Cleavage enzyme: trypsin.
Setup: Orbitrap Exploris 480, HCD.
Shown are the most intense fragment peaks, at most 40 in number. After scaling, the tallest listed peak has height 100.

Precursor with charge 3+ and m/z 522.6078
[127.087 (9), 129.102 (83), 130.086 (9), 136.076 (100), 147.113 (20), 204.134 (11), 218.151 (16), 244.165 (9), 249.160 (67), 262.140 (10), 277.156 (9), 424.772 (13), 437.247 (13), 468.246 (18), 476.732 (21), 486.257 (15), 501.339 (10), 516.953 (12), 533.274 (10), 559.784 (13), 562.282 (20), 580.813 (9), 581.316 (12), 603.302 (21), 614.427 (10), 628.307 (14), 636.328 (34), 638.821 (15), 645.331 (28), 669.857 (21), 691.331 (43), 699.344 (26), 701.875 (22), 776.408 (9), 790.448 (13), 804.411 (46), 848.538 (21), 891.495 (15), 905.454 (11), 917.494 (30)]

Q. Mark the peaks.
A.
  147.113 y1+ +K
  218.151 y2+ +A
  562.282 y5+ +TNE
  691.331 y6+ +E
  804.411 y7+ +I
  917.494 y8+ +L
  580.813 y10++ +DK
  645.331 y11++ +E
  701.875 y12++ +I
  277.156 b2+ +YI
  129.102 y1-H2O+
  130.086 y1-NH3+
  636.328 y11-H2O++
  249.160 a2+
  486.257 int. IEDK
  136.076 imm(Y)
  581.316 y10++ M+1

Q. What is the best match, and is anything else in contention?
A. YIEDKLIETNEAK, 99%

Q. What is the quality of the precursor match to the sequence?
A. That is an error of +2.0 ppm, since the calculated m/z is 522.6068.

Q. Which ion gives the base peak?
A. The signal at m/z 136.076 corresponds to imm(Y), namely the immonium ion of tyrosine.

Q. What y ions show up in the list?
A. y1, y2, y5, y6, y7, y8, y10, y11 and y12.

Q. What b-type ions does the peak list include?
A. b2.